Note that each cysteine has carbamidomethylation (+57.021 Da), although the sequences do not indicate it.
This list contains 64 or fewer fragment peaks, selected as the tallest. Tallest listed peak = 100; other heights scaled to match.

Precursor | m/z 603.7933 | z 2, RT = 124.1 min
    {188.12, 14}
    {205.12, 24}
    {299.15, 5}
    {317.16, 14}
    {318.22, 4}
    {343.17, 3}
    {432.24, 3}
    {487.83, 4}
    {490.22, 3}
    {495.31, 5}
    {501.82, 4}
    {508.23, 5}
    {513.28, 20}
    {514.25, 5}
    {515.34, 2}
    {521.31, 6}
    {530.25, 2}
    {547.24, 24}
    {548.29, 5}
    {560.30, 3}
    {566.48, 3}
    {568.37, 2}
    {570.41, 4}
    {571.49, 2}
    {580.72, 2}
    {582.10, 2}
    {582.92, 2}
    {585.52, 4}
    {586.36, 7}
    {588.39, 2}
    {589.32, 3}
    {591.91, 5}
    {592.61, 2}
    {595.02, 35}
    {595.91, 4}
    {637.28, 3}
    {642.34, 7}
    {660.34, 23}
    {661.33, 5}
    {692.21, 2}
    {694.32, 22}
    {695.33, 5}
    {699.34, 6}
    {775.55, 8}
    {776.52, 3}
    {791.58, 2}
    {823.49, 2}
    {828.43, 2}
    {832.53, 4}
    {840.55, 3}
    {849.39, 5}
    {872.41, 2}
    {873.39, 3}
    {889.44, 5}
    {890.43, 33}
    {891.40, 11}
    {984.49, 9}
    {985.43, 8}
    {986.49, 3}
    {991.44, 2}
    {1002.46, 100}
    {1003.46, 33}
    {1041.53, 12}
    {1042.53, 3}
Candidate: SGATPVFDNIW (weak, 50%); else SGATPVFDNLW (weak, 50%)
The sequence fits with Ile and with Leu.
Observed mass: 1205.572 Da
Identified fragments, assuming the first: 188.12 (a3); 205.12 (y1); 299.15 (b4-H2O); 317.16 (b4); 318.22 (y2); 432.24 (y3); 495.31 (b6-H2O); 513.28 (b6); 514.25 (b6 isotope); 530.25 (y4-NH3); 547.24 (y4); 548.29 (y4 isotope); 595.02 (prec-H2O^2+); 642.34 (b7-H2O); 660.34 (b7); 661.33 (b7 isotope); 694.32 (y5); 695.33 (y5 isotope); 873.39 (y7-NH3); 889.44 (b9); 890.43 (y7); 891.40 (y7 isotope); 984.49 (b10-H2O); 991.44 (y8); 1002.46 (b10); 1003.46 (b10 isotope)

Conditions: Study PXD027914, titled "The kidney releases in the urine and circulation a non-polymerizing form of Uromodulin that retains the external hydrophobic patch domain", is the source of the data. In terms of species, the sample is from Homo sapiens. The sample: method: Orbitrap Fusion Lumos, chymotrypsin digest, CID. Digestion: chymotrypsin. Fragmentation was done with CID. Expect fragment mass errors of up to 0.5 m/z.